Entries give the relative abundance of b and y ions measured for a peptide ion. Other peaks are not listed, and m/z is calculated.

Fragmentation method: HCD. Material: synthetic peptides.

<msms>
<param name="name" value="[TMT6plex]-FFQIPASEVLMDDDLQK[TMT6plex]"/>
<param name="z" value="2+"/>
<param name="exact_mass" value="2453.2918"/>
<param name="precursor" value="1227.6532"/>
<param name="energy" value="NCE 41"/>
<peaks>
<ion mz="376.276" intensity="230" ion="y1"/>
<ion mz="377.239" intensity="680" ion="b1"/>
<ion mz="504.334" intensity="120" ion="y2"/>
<ion mz="524.307" intensity="670" ion="b2"/>
<ion mz="617.418" intensity="180" ion="y3"/>
<ion mz="652.366" intensity="1000" ion="b3"/>
<ion mz="732.445" intensity="90" ion="y4"/>
<ion mz="765.450" intensity="190" ion="b4"/>
<ion mz="847.472" intensity="60" ion="y5"/>
<ion mz="933.540" intensity="20" ion="b6"/>
<ion mz="962.499" intensity="40" ion="y6"/>
<ion mz="1020.572" intensity="10" ion="b7"/>
<ion mz="1093.540" intensity="40" ion="y7"/>
<ion mz="1149.614" intensity="30" ion="b8"/>
<ion mz="1206.624" intensity="30" ion="y8"/>
<ion mz="1689.857" intensity="10" ion="y13"/>
</peaks>
</msms>

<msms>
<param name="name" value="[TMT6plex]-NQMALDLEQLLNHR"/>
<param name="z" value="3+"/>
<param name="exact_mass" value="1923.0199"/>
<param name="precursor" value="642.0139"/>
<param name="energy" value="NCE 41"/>
<peaks>
<ion mz="175.119" intensity="410" ion="y1"/>
<ion mz="213.614" intensity="10" ion="y3 2+"/>
<ion mz="270.156" intensity="20" ion="y4 2+"/>
<ion mz="312.178" intensity="160" ion="y2"/>
<ion mz="326.698" intensity="10" ion="y5 2+"/>
<ion mz="344.213" intensity="180" ion="b1"/>
<ion mz="426.221" intensity="230" ion="y3"/>
<ion mz="455.249" intensity="10" ion="y7 2+"/>
<ion mz="472.272" intensity="1000" ion="b2"/>
<ion mz="539.305" intensity="360" ion="y4"/>
<ion mz="603.312" intensity="660" ion="b3"/>
<ion mz="652.389" intensity="280" ion="y5"/>
<ion mz="674.349" intensity="720" ion="b4"/>
<ion mz="780.448" intensity="250" ion="y6"/>
<ion mz="787.433" intensity="130" ion="b5"/>
<ion mz="875.461" intensity="30" ion="b13 2+"/>
<ion mz="902.460" intensity="730" ion="b6"/>
<ion mz="909.490" intensity="180" ion="y7"/>
<ion mz="1015.544" intensity="60" ion="b7"/>
<ion mz="1022.574" intensity="60" ion="y8"/>
<ion mz="1137.601" intensity="60" ion="y9"/>
<ion mz="1144.587" intensity="50" ion="b8"/>
<ion mz="1250.685" intensity="20" ion="y10"/>
</peaks>
</msms>

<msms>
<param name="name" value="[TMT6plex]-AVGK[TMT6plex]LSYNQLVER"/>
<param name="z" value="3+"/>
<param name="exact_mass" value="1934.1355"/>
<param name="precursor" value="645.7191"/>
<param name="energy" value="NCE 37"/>
<peaks>
<ion mz="175.119" intensity="280" ion="y1"/>
<ion mz="301.207" intensity="250" ion="b1"/>
<ion mz="304.162" intensity="30" ion="y2"/>
<ion mz="400.276" intensity="220" ion="b2"/>
<ion mz="403.230" intensity="10" ion="y3"/>
<ion mz="407.781" intensity="70" ion="b4 2+"/>
<ion mz="457.297" intensity="20" ion="b3"/>
<ion mz="464.323" intensity="90" ion="b5 2+"/>
<ion mz="507.839" intensity="120" ion="b6 2+"/>
<ion mz="516.314" intensity="30" ion="y4"/>
<ion mz="589.371" intensity="80" ion="b7 2+"/>
<ion mz="644.373" intensity="30" ion="y5"/>
<ion mz="646.392" intensity="1000" ion="b8 2+"/>
<ion mz="710.422" intensity="230" ion="b9 2+"/>
<ion mz="739.930" intensity="20" ion="y10 2+"/>
<ion mz="758.416" intensity="30" ion="y6"/>
<ion mz="766.964" intensity="70" ion="b10 2+"/>
<ion mz="768.441" intensity="70" ion="y11 2+"/>
<ion mz="816.498" intensity="30" ion="b11 2+"/>
<ion mz="817.975" intensity="60" ion="y12 2+"/>
<ion mz="881.019" intensity="70" ion="b12 2+"/>
<ion mz="921.479" intensity="50" ion="y7"/>
<ion mz="1008.511" intensity="160" ion="y8"/>
<ion mz="1121.595" intensity="60" ion="y9"/>
</peaks>
</msms>

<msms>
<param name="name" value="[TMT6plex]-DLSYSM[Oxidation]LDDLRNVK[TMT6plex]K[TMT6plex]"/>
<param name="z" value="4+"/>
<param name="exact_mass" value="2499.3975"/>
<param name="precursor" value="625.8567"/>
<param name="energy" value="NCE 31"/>
<peaks>
<ion mz="345.197" intensity="60" ion="b1"/>
<ion mz="367.270" intensity="20" ion="y2 2+"/>
<ion mz="376.276" intensity="70" ion="y1"/>
<ion mz="405.948" intensity="1000" ion="y6 3+"/>
<ion mz="416.805" intensity="20" ion="y3 2+"/>
<ion mz="444.291" intensity="260" ion="y7 3+"/>
<ion mz="458.281" intensity="30" ion="b2"/>
<ion mz="473.826" intensity="60" ion="y4 2+"/>
<ion mz="520.328" intensity="30" ion="y9 3+"/>
<ion mz="545.313" intensity="60" ion="b3"/>
<ion mz="598.350" intensity="40" ion="y11 3+"/>
<ion mz="608.419" intensity="30" ion="y6 2+"/>
<ion mz="665.932" intensity="20" ion="y7 2+"/>
<ion mz="708.377" intensity="50" ion="b4"/>
<ion mz="719.410" intensity="20" ion="y14 3+"/>
<ion mz="723.446" intensity="20" ion="y8 2+"/>
<ion mz="779.988" intensity="20" ion="y9 2+"/>
<ion mz="795.409" intensity="30" ion="b5"/>
<ion mz="1285.582" intensity="20" ion="b9"/>
</peaks>
</msms>

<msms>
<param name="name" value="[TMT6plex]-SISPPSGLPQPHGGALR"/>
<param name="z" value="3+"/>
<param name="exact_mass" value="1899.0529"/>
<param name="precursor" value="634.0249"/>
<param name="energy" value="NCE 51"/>
<peaks>
<ion mz="175.119" intensity="310" ion="y1"/>
<ion mz="288.203" intensity="40" ion="y2"/>
<ion mz="305.675" intensity="120" ion="y6 2+"/>
<ion mz="317.202" intensity="680" ion="b1"/>
<ion mz="359.240" intensity="20" ion="y3"/>
<ion mz="416.262" intensity="50" ion="y4"/>
<ion mz="430.286" intensity="540" ion="b2"/>
<ion mz="473.283" intensity="310" ion="y5"/>
<ion mz="517.318" intensity="1000" ion="b3"/>
<ion mz="610.342" intensity="110" ion="y6"/>
<ion mz="614.371" intensity="30" ion="b4"/>
<ion mz="707.395" intensity="220" ion="y7"/>
<ion mz="798.456" intensity="70" ion="b6"/>
<ion mz="835.453" intensity="20" ion="y8"/>
<ion mz="855.477" intensity="100" ion="b7"/>
<ion mz="932.506" intensity="60" ion="y9"/>
</peaks>
</msms>

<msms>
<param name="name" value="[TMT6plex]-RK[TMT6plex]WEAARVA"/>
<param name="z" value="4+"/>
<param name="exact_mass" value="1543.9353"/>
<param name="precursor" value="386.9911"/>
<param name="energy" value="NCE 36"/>
<peaks>
<ion mz="189.123" intensity="100" ion="y2"/>
<ion mz="193.639" intensity="120" ion="b1 2+"/>
<ion mz="345.224" intensity="350" ion="y3"/>
<ion mz="353.555" intensity="320" ion="b4 3+"/>
<ion mz="372.268" intensity="150" ion="b2 2+"/>
<ion mz="377.234" intensity="160" ion="b5 3+"/>
<ion mz="386.271" intensity="110" ion="b1"/>
<ion mz="400.913" intensity="230" ion="b6 3+"/>
<ion mz="416.262" intensity="900" ion="y4"/>
<ion mz="487.299" intensity="1000" ion="y5"/>
<ion mz="580.343" intensity="190" ion="y8 2+"/>
<ion mz="600.866" intensity="190" ion="b6 2+"/>
<ion mz="616.341" intensity="390" ion="y6"/>
<ion mz="802.421" intensity="210" ion="y7"/>
</peaks>
</msms>

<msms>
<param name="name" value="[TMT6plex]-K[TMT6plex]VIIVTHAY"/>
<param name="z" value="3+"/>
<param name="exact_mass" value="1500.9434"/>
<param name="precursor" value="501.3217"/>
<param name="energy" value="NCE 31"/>
<peaks>
<ion mz="182.081" intensity="70" ion="y1"/>
<ion mz="253.118" intensity="70" ion="y2"/>
<ion mz="294.218" intensity="10" ion="b1 2+"/>
<ion mz="343.752" intensity="20" ion="b2 2+"/>
<ion mz="390.177" intensity="30" ion="y3"/>
<ion mz="400.294" intensity="100" ion="b3 2+"/>
<ion mz="456.836" intensity="180" ion="b4 2+"/>
<ion mz="506.370" intensity="400" ion="b5 2+"/>
<ion mz="556.894" intensity="1000" ion="b6 2+"/>
<ion mz="625.423" intensity="40" ion="b7 2+"/>
<ion mz="799.581" intensity="10" ion="b3"/>
<ion mz="912.665" intensity="20" ion="b4"/>
<ion mz="1011.733" intensity="20" ion="b5"/>
<ion mz="1112.781" intensity="50" ion="b6"/>
</peaks>
</msms>

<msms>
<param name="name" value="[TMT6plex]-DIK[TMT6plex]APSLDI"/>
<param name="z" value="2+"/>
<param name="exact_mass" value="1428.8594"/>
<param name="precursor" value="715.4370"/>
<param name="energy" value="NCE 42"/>
<peaks>
<ion mz="132.102" intensity="40" ion="y1"/>
<ion mz="247.129" intensity="100" ion="y2"/>
<ion mz="345.197" intensity="1000" ion="b1"/>
<ion mz="360.213" intensity="20" ion="y3"/>
<ion mz="443.792" intensity="540" ion="b4 2+"/>
<ion mz="458.281" intensity="350" ion="b2"/>
<ion mz="492.318" intensity="100" ion="b5 2+"/>
<ion mz="535.834" intensity="550" ion="b6 2+"/>
<ion mz="544.298" intensity="110" ion="y5"/>
<ion mz="592.376" intensity="90" ion="b7 2+"/>
<ion mz="615.335" intensity="30" ion="y6"/>
<ion mz="649.890" intensity="470" ion="b8 2+"/>
<ion mz="815.539" intensity="170" ion="b3"/>
<ion mz="886.576" intensity="70" ion="b4"/>
<ion mz="972.593" intensity="60" ion="y7"/>
<ion mz="1085.677" intensity="40" ion="y8"/>
</peaks>
</msms>

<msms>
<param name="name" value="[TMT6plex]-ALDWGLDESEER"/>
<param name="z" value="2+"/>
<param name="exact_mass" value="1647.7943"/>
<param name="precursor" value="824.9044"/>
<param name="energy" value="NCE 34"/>
<peaks>
<ion mz="175.119" intensity="340" ion="y1"/>
<ion mz="301.207" intensity="340" ion="b1"/>
<ion mz="304.162" intensity="420" ion="y2"/>
<ion mz="414.291" intensity="190" ion="b2"/>
<ion mz="433.204" intensity="20" ion="y3"/>
<ion mz="520.236" intensity="220" ion="y4"/>
<ion mz="529.318" intensity="1000" ion="b3"/>
<ion mz="649.279" intensity="500" ion="y5"/>
<ion mz="715.398" intensity="110" ion="b4"/>
<ion mz="764.306" intensity="50" ion="y6"/>
<ion mz="772.419" intensity="150" ion="b5"/>
<ion mz="877.390" intensity="20" ion="y7"/>
<ion mz="885.503" intensity="100" ion="b6"/>
<ion mz="934.411" intensity="120" ion="y8"/>
<ion mz="1000.530" intensity="280" ion="b7"/>
<ion mz="1120.491" intensity="550" ion="y9"/>
<ion mz="1129.573" intensity="100" ion="b8"/>
<ion mz="1216.605" intensity="40" ion="b9"/>
<ion mz="1235.517" intensity="100" ion="y10"/>
<ion mz="1345.647" intensity="100" ion="b10"/>
<ion mz="1348.602" intensity="90" ion="y11"/>
<ion mz="1474.690" intensity="60" ion="b11"/>
</peaks>
</msms>

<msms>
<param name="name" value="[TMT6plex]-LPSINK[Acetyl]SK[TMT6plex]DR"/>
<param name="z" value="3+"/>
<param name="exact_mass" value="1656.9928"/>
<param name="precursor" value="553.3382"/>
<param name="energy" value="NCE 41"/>
<peaks>
<ion mz="175.119" intensity="570" ion="y1"/>
<ion mz="290.146" intensity="20" ion="y2"/>
<ion mz="343.254" intensity="650" ion="b1"/>
<ion mz="367.722" intensity="30" ion="y4 2+"/>
<ion mz="440.307" intensity="30" ion="b2"/>
<ion mz="452.774" intensity="40" ion="y5 2+"/>
<ion mz="462.789" intensity="20" ion="b6 2+"/>
<ion mz="509.796" intensity="40" ion="y6 2+"/>
<ion mz="527.339" intensity="290" ion="b3"/>
<ion mz="566.338" intensity="50" ion="y7 2+"/>
<ion mz="609.854" intensity="90" ion="y8 2+"/>
<ion mz="640.423" intensity="70" ion="b4"/>
<ion mz="658.380" intensity="1000" ion="y9 2+"/>
<ion mz="734.436" intensity="50" ion="y4"/>
<ion mz="742.448" intensity="130" ion="b9 2+"/>
<ion mz="754.466" intensity="70" ion="b5"/>
<ion mz="904.541" intensity="20" ion="y5"/>
<ion mz="1018.584" intensity="50" ion="y6"/>
<ion mz="1131.668" intensity="20" ion="y7"/>
<ion mz="1218.700" intensity="40" ion="y8"/>
<ion mz="1315.753" intensity="50" ion="y9"/>
</peaks>
</msms>

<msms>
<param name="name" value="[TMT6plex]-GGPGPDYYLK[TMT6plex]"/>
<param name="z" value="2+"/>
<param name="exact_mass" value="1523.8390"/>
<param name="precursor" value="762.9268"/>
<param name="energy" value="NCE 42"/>
<peaks>
<ion mz="287.192" intensity="450" ion="b1"/>
<ion mz="344.213" intensity="700" ion="b2"/>
<ion mz="376.276" intensity="720" ion="y1"/>
<ion mz="441.266" intensity="90" ion="b3"/>
<ion mz="489.360" intensity="410" ion="y2"/>
<ion mz="498.287" intensity="370" ion="b4"/>
<ion mz="595.340" intensity="10" ion="b5"/>
<ion mz="652.423" intensity="250" ion="y3"/>
<ion mz="710.367" intensity="1000" ion="b6"/>
<ion mz="815.486" intensity="280" ion="y4"/>
<ion mz="873.430" intensity="190" ion="b7"/>
<ion mz="930.513" intensity="30" ion="y5"/>
<ion mz="1027.566" intensity="60" ion="y6"/>
<ion mz="1036.494" intensity="120" ion="b8"/>
<ion mz="1084.588" intensity="50" ion="y7"/>
<ion mz="1149.578" intensity="30" ion="b9"/>
<ion mz="1181.640" intensity="40" ion="y8"/>
<ion mz="1238.662" intensity="20" ion="y9"/>
</peaks>
</msms>

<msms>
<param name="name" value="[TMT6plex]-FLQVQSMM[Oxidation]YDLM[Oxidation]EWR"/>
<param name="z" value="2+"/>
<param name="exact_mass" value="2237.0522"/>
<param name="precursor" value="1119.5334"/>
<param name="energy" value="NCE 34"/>
<peaks>
<ion mz="175.119" intensity="292" ion="y1"/>
<ion mz="361.198" intensity="615" ion="y2"/>
<ion mz="377.239" intensity="885" ion="b1"/>
<ion mz="490.241" intensity="94" ion="y3"/>
<ion mz="490.323" intensity="625" ion="b2"/>
<ion mz="618.381" intensity="1000" ion="b3"/>
<ion mz="717.450" intensity="552" ion="b4"/>
<ion mz="750.360" intensity="292" ion="y5"/>
<ion mz="845.508" intensity="385" ion="b5"/>
<ion mz="865.387" intensity="21" ion="y6"/>
<ion mz="932.540" intensity="208" ion="b6"/>
<ion mz="1028.451" intensity="52" ion="y7"/>
<ion mz="1063.581" intensity="167" ion="b7"/>
<ion mz="1210.616" intensity="31" ion="b8"/>
<ion mz="1488.706" intensity="42" ion="b10"/>
</peaks>
</msms>

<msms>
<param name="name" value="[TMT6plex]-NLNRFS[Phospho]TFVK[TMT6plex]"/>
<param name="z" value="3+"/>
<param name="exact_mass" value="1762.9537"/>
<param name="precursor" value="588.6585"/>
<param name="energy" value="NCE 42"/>
<peaks>
<ion mz="344.213" intensity="350" ion="b1"/>
<ion mz="364.224" intensity="630" ion="b4 2+"/>
<ion mz="376.276" intensity="1000" ion="y1"/>
<ion mz="437.758" intensity="90" ion="b5 2+"/>
<ion mz="457.297" intensity="320" ion="b2"/>
<ion mz="475.344" intensity="570" ion="y2"/>
<ion mz="571.340" intensity="290" ion="b3"/>
<ion mz="622.413" intensity="290" ion="y3"/>
<ion mz="723.460" intensity="170" ion="y4"/>
<ion mz="727.441" intensity="30" ion="b4"/>
<ion mz="874.510" intensity="30" ion="b5"/>
</peaks>
</msms>